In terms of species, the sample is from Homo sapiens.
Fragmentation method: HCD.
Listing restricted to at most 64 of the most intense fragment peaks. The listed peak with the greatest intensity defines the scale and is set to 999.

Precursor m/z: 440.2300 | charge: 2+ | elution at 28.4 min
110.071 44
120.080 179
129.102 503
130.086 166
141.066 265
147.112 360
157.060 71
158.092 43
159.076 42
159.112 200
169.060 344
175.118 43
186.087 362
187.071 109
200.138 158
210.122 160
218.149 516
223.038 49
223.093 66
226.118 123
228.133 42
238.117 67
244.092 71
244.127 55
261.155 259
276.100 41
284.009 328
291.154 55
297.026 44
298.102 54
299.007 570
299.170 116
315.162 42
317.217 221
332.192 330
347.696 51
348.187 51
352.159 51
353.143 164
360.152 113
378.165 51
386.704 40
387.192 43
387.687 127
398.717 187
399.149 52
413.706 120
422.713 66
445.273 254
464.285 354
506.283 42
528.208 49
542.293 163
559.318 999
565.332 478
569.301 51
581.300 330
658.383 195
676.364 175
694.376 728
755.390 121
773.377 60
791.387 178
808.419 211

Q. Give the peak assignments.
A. 147.11: y1 +K | 218.15: y2 +A | 317.22: y3 +V | 464.29: y4 +F | 565.33: y5 +T | 694.38: y6 +E | 808.42: y7 +N | 186.09: b2 +AN | 129.10: y1-H2O | 130.09: y1-NH3 | 200.14: y2-H2O | 676.36: y6-H2O | 791.39: y7-NH3 | 169.06: b2-NH3 | 298.10: b3-NH3 | 399.15: b4-NH3 | 158.09: a2 | 360.15: internal ETF-H2O | 378.17: internal ETF | 120.08: imm. F

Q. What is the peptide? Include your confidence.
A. ANETFVAK
Confidence in the match: firm, 99%

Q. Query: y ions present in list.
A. y1, y2, y3, y4, y5, y6 and y7.

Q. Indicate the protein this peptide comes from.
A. Four and a half LIM domains protein 1 (FHL1, Q13642), residues 76 to 83.